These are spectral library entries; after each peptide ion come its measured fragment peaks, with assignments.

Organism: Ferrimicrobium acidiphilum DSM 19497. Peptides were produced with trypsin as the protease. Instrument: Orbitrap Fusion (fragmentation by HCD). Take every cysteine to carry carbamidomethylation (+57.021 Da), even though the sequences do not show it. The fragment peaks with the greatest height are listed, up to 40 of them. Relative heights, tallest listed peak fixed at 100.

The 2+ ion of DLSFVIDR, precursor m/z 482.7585
120.081 5% [imm. F]
173.384 7%
173.403 10%
175.119 18% [y1]
183.112 3%
198.509 2%
201.124 86% [a2]
201.145 4%
207.113 11% [int. SF-CO]
229.119 23% [b2]
235.108 7% [int. SF]
273.121 4% [y2-NH3]
290.147 4% [y2]
298.141 10% [b3-H2O]
316.149 4% [b3]
316.578 2%
334.177 3% [int. SFV]
386.203 2% [y3-NH3]
403.232 21% [y3]
425.244 2% [y7(2+)]
445.206 5% [b4-H2O]
473.751 4% [p-H2O(2+)]
502.300 36% [y4]
649.368 32% [y5]
718.391 2% [y6-H2O]
719.381 4% [y6-NH3]
736.400 100% [y6]
746.386 3%
Confidence: 0.99

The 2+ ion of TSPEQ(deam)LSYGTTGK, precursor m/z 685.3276
129.102 1% [y1-H2O]
143.081 3%
161.091 8% [a2]
189.086 6% [b2]
199.107 10% [int. PE-CO]
204.133 3% [y2]
212.102 2%
227.102 17% [int. PE]
283.139 3%
301.150 3%
305.181 4% [y3]
356.145 16% [int. PEQ(deam)]
372.185 3%
406.230 2% [y4]
441.233 2%
463.251 8% [y5]
469.229 6% [int. PEQ(deam)L]
491.259 2%
556.262 3% [int. PEQ(deam)LS]
573.283 2%
582.284 10% [y11-H2O(2+)]
591.289 100% [y11(2+)]
626.315 11% [y6]
634.807 3% [y12(2+)]
654.310 5%
676.831 2%
677.354 3%
695.336 1% [y7-H2O]
713.348 31% [y7]
734.379 8%
826.431 21% [y8]
829.455 1%
835.429 7%
906.463 3%
937.464 4% [y9-H2O]
955.473 39% [y9]
1064.538 2%
1066.511 4% [y10-H2O]
1084.518 25% [y10]
1181.570 27% [y11]
Confidence: 0.99

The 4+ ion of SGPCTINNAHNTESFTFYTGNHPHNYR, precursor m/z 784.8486
173.389 5%
258.092 3%
548.259 3% [y9(2+)]
629.793 4% [y10(2+)]
686.339 11% [y5]
703.326 3% [y11(2+)]
721.833 3%
741.338 4% [y18(3+)]
744.338 7%
744.585 19%
744.836 17%
748.839 62% [y25(4+)]
749.089 100% [y25(4+) iso1]
749.339 62% [y25(4+) iso2]
753.850 7% [y12(2+)]
763.092 6% [y26(4+)]
763.344 13% [y26(4+) iso1]
763.595 6% [y26(4+) iso2]
780.346 3% [p-H2O(4+)]
780.599 8% [p-NH3(4+)]
780.849 8% [p-NH3(4+) iso1]
803.028 3% [y20(3+)]
827.384 3% [y13(2+)]
835.376 3%
841.042 10% [y21(3+)]
841.378 17% [y21(3+) iso1]
870.901 7% [y14(2+)]
873.065 3%
878.738 11% [y22(3+)]
906.412 3%
912.420 25% [y23(3+)]
935.424 5% [y15(2+)]
959.762 3%
965.763 15% [y24(3+)]
985.944 6% [y16(2+)]
998.114 6% [y25(3+)]
998.450 13% [y25(3+) iso1]
1042.966 8% [y17(2+)]
1095.510 3% [y9]
1111.491 3% [y18(2+)]
Confidence: 0.99